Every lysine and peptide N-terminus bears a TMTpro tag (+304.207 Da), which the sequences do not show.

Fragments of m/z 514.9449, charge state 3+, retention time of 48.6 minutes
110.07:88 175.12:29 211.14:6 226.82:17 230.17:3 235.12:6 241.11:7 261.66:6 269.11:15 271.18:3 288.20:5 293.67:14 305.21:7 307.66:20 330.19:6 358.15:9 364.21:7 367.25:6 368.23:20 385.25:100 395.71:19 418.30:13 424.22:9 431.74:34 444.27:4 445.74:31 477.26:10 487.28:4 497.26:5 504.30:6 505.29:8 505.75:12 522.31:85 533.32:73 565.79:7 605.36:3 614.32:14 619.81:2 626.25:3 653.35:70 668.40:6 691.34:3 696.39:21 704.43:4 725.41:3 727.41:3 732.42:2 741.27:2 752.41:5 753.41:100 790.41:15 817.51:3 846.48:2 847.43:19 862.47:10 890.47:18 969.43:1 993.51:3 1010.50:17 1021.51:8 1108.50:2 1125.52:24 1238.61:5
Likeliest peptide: LDYGHMHPIR (99%)
Chemical formula: C63[13C]7H108N18[15N]2O17S | Calculated mass: 1541.8098 Da | Precursor error: +2.0 ppm | Matched intensity: 83% | Bond coverage: 9 of 9 | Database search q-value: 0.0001 | Protein match: ABC-type dipeptide transport system, ATPase component (dppD, Q6MNM5) | Position in protein: 382-391 | Organism: Bdellovibrio bacteriovorus | Precursor neutral mass: 1541.813 Da
Marked peaks:
175.12: y1
288.20: y2
385.25: y3
522.31: y4
261.66: y4++
653.35: y5
790.41: y6
395.71: y6++
847.43: y7
424.22: y7++
1010.50: y8
505.75: y8++
1125.52: y9
418.30: b1
533.32: b2
696.39: b3
753.41: b4
890.47: b5
445.74: b5++
1021.51: b6
271.18: y2-NH3
367.25: y3-H2O
368.23: y3-NH3
504.30: y4-H2O
505.29: y4-NH3
1108.50: y9-NH3
668.40: a3
725.41: a4
862.47: a5
993.51: a6
211.14: int. PI
235.12: int. HP
241.11: int. HM-CO
269.11: int. HM
358.15: int. YGH
110.07: Imm-H
305.21: intact tag

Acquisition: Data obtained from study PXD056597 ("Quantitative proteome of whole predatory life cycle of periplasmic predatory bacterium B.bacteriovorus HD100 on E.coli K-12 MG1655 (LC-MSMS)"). The sample is from Bdellovibrio bacteriovorus HD100. Conditions of this sample: strain: HD100 and K-12 MG1655; material: cell pellet; genotype: wild type; medium: Ca/HEPES buffer. Protein cleavage by trypsin. Source instrument: Orbitrap Fusion Lumos.